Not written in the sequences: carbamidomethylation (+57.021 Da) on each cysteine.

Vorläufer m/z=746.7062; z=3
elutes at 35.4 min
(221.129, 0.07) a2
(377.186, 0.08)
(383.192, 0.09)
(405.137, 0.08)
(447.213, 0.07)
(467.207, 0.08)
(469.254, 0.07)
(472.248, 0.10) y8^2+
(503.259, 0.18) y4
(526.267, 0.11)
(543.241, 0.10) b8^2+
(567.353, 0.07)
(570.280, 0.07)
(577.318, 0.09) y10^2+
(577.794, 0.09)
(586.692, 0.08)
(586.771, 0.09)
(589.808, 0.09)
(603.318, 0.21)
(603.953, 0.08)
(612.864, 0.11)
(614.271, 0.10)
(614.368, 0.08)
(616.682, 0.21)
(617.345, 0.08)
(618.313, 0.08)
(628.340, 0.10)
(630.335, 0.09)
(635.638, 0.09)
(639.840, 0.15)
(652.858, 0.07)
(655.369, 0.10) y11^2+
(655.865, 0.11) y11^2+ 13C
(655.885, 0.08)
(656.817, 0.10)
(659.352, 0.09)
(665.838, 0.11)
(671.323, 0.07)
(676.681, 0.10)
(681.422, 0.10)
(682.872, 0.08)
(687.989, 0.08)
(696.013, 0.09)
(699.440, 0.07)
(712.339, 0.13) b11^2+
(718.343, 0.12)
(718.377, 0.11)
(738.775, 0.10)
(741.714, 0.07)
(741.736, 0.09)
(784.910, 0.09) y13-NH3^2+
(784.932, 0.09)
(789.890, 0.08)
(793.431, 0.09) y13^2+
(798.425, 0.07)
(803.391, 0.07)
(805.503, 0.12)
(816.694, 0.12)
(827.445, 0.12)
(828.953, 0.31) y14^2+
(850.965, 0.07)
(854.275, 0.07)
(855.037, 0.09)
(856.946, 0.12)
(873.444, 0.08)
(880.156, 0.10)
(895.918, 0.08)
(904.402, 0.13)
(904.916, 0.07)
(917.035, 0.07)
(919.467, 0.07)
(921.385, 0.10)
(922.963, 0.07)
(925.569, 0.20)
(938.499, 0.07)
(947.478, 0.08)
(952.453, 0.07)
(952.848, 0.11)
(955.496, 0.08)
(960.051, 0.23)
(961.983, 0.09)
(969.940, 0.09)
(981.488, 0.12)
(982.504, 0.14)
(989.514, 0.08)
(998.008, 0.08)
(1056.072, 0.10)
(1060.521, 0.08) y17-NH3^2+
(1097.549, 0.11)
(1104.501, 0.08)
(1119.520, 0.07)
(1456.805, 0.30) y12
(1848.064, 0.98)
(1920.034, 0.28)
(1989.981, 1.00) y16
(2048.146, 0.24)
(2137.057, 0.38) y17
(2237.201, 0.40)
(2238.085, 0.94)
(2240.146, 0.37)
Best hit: TFDW[+31.9898]AEFRPIQQALAQER 85%
Modified residues: dioxidation on W4 | Theoretical neutral mass: 2237.0865 Da | Precursor mass error: +4.6 ppm | Intensity explained: 22% | Observed mass: 2237.097 Da

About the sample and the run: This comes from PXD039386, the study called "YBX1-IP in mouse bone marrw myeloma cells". The sample was prepared from Mus musculus. Experimental condition: material: bone marrow myeloma cells; treatment: immunoprecipitation with anti-YBX1 antibody; extract: YBX1 immunoprecipitate, in-gel trypsin digest. Digestion was done with trypsin. How were the spectra acquired? On Q Exactive HF, using CID.